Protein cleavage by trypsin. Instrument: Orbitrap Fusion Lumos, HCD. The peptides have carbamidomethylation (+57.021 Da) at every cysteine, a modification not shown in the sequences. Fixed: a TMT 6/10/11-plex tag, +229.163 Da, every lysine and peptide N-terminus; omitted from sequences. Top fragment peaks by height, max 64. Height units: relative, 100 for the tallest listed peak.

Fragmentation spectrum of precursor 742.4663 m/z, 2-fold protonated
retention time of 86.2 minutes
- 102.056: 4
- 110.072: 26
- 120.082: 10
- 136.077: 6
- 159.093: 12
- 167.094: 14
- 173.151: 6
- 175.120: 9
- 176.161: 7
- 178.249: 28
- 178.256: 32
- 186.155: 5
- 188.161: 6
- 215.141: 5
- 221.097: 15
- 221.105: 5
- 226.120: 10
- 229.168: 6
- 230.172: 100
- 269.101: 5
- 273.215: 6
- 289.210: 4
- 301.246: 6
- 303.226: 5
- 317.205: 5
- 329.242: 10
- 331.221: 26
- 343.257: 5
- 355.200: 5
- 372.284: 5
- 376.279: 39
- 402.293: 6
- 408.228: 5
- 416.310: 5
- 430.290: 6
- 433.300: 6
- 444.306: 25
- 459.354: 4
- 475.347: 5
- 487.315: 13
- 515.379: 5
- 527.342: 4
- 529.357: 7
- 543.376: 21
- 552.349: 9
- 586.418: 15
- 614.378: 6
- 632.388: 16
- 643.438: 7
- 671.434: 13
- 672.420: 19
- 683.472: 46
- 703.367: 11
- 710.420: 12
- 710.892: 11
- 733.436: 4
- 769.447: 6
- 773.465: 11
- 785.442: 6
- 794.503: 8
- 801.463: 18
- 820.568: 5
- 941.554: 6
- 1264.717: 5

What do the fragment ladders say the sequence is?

Precursor m/z 742.4663, charge 2+, neutral mass 1482.918 Da.

y fragments, read from the C-terminus, starting with one water and one proton (19.018):
y1 376.279: +357.261 = K(+229.16)
y3 586.418: +210.139 = a gap, perhaps L/I + P
y4 683.472: +97.054 = P
y6 941.554: +258.082 = a gap consistent with E + E
Difference between MH+ and the last y ion: 542.37 = an unassigned stretch

Here is the b series, read from the N-terminus and starting from a proton (1.007):
b1 331.221: +330.214 = T with the terminal +229.16
b2 444.306: +113.085 = L/I
b3 543.376: +99.070 = V
b4 672.420: +129.044 = E
b5 801.463: +129.043 = E

These singly charged ions give only part of the sequence: TLVEEP<gap 210.139>K. L is written for L/I.

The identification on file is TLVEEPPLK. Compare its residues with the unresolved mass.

The gap of 210.139 is PL, calculated 210.137.
Whole peptide: calculated 1482.906 Da, measured 1482.918.

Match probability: 0.99
Assigned peaks:
102.056,imm. E
230.172,tag ion
303.226,a1
331.221,b1
376.279,y1
416.310,a2
444.306,b2
515.379,a3
543.376,b3
586.418,y3
672.420,b4
683.472,y4
773.465,a5
794.503,y5-H2O
801.463,b5
941.554,y6